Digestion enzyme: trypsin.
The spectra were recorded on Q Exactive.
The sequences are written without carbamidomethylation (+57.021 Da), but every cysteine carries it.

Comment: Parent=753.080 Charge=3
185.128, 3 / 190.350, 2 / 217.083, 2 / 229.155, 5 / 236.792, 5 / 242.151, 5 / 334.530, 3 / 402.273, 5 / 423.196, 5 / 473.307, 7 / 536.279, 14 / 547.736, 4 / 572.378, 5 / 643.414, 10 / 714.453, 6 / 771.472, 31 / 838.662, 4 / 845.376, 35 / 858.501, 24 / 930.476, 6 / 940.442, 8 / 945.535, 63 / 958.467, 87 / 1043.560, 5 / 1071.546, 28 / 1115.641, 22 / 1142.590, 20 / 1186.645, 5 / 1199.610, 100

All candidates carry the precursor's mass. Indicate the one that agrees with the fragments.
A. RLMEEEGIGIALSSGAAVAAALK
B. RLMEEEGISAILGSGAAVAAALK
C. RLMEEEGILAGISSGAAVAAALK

(C)

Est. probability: 99%
Identified fragments: 402.273 [y4+], 473.307 [y5+], 572.378 [y6+], 643.414 [y7+], 714.453 [y8+], 771.472 [y9+], 858.501 [y10+], 945.535 [y11+], 1115.641 [y13+], 845.376 [b7+], 423.196 [b7++], 958.467 [b8+], 1071.546 [b9+], 536.279 [b9++], 1142.590 [b10+], 1199.610 [b11+], 930.476 [a8+], 1043.560 [a9+], 185.128 [internal-LA], 242.151 [internal-LAG]